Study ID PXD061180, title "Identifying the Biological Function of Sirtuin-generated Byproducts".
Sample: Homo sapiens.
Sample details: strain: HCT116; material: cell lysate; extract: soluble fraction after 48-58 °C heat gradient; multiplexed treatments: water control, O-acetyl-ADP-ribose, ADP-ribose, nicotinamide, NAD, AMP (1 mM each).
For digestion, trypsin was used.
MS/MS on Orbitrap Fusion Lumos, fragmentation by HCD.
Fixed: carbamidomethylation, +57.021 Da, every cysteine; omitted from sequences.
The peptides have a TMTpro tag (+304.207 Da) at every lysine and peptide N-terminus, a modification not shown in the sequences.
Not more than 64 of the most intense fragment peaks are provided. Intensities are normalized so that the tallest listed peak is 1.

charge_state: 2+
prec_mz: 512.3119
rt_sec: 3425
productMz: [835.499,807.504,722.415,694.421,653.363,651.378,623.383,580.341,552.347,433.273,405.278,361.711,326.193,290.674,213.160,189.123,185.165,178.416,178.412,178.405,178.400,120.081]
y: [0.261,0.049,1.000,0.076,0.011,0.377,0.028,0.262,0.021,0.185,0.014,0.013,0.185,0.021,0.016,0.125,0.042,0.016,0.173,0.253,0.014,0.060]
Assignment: QFAALVA (prob. 98%)
Chemical formula: C42[13C]7H79N9[15N]2O12
Theoretical neutral mass: 1022.6085 Da
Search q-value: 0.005
Stretches of unproven order: V6-A7
Annotated peaks: 120.081 imm(F) | 185.165 int(LV-CO) | 189.123 y2 | 213.160 int(LV) | 405.278 a1 | 433.273 b1 | 552.347 a2 | 580.341 b2 | 623.383 a3 | 651.378 b3 | 694.421 a4 | 722.415 b4 | 807.504 a5 | 835.499 b5